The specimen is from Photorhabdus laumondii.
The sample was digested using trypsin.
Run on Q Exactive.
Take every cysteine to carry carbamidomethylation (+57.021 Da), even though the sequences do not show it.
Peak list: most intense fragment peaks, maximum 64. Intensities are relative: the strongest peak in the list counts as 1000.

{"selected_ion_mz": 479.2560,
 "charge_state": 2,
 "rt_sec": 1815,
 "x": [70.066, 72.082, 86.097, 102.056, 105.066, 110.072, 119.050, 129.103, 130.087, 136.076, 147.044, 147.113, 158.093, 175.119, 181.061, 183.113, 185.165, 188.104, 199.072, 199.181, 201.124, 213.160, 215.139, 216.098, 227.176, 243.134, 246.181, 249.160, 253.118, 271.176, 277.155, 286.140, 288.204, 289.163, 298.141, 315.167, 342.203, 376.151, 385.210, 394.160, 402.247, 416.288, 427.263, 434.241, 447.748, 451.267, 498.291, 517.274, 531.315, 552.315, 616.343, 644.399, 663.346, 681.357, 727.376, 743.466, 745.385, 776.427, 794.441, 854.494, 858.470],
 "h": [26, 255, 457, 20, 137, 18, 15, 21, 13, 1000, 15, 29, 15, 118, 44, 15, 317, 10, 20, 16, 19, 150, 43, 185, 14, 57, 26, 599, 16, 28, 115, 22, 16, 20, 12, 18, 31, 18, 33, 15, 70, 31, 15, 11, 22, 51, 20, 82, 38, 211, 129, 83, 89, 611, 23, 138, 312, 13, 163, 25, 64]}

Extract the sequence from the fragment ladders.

Precursor: m/z 479.2560; charge: 2+; neutral mass: 956.497 Da.

y fragments, read from the C-terminus, starting with one water and one proton (19.018):
y1 175.119: +156.101 = R
y2 288.204: +113.085 = L/I
y3 451.267: +163.063 = Y
y4 552.315: +101.048 = T
y5 681.357: +129.042 = E
y6 794.441: +113.084 = L/I
From the final y ion to the full peptide (MH+): 163.06 = Y

Assigned peptide YLETYIR, theoretical mass 956.497 Da. The ladders do not distinguish L from I.

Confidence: confident, 99%
Peaks accounted for: 175.12 y1 | 288.20 y2 | 451.27 y3 | 552.32 y4 | 681.36 y5 | 794.44 y6 | 277.16 b2 | 158.09 y1-NH3 | 271.18 y2-NH3 | 434.24 y3-NH3 | 663.35 y5-H2O | 776.43 y6-H2O | 249.16 a2 | 215.14 internal-LE-CO | 243.13 internal-LE | 376.15 internal-ETY-H2O | 394.16 internal-ETY | 86.10 imm(L/I) | 102.06 imm(E) | 136.08 imm(Y)
Probably co-isolated: SQVIDGLVK [z=2] - 147.11 y1 | 216.10 b2 | 246.18 y2 | 315.17 b3 | 416.29 y4 | 531.32 y5 | 644.40 y6 | 743.47 y7